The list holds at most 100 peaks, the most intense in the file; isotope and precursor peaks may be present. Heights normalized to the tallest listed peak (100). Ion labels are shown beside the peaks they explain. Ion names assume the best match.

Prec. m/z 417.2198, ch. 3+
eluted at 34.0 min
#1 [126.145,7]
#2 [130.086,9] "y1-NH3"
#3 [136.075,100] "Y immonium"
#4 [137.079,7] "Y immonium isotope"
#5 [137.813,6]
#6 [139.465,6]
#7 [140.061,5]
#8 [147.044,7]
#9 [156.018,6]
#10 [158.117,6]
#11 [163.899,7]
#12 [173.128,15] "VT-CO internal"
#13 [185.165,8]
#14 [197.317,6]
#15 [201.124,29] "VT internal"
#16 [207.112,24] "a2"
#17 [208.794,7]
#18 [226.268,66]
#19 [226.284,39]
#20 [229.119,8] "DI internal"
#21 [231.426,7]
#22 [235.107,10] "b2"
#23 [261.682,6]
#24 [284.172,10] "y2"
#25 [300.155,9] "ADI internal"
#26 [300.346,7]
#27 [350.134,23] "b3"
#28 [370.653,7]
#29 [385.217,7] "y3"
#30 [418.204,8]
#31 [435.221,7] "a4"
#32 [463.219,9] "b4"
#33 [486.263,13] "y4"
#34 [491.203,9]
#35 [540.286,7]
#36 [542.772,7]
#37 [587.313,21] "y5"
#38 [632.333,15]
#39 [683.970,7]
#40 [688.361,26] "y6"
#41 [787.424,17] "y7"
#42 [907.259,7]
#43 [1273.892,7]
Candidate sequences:
- YADIVTTTTHK, almost certain, 99%
PTMs: none | Elemental formula: C55H88N14O19 | Precursor mass error: +2.0 ppm | Explained intensity: 56% | Cleavages seen: 8 of 10 | Protein match: Serine hydroxymethyltransferase (CHLRE_06g293950v5, A0A2K3DQH9) | Taxon: Chlamydomonas reinhardtii | Observed mass: 1248.638 Da

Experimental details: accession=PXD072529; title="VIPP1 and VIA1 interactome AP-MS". The study's record names Synechocystis sp. PCC 6803 and Chlamydomonas reinhardtii. Enzymatic digestion was performed using trypsin. Fragmentation | HCD.